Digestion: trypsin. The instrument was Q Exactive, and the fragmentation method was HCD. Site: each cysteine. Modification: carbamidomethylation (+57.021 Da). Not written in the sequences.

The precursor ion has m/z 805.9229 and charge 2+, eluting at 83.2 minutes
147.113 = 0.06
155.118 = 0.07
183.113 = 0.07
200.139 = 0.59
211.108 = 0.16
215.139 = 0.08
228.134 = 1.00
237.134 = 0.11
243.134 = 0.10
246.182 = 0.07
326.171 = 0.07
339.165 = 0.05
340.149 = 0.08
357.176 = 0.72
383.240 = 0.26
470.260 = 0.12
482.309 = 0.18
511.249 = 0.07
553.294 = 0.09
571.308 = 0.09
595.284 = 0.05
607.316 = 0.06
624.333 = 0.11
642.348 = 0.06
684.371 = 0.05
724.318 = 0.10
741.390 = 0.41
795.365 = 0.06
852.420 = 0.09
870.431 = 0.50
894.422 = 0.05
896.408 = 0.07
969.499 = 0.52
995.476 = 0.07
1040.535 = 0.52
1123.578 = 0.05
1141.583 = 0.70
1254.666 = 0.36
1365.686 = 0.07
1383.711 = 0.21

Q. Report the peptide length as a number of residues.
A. Peptide length = 15 residues.

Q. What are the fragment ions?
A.
mz,ion
147.113,y1
246.182,y2
383.240,y3
482.309,y4
684.371,y6
741.390,y7
870.431,y8
969.499,y9
1040.535,y10
1141.583,y11
1254.666,y12
1383.711,y13
228.134,b2
357.176,b3
470.260,b4
571.308,b5
642.348,b6
852.420,y8-18
1123.578,y11-18
211.108,b2-17
339.165,b3-18
340.149,b3-17
553.294,b5-18
624.333,b6-18
200.139,a2
215.139,internal LT
237.134,internal VH
243.134,internal LE

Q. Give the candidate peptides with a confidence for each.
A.
1) NLELTAVEGSDVHVK, almost certain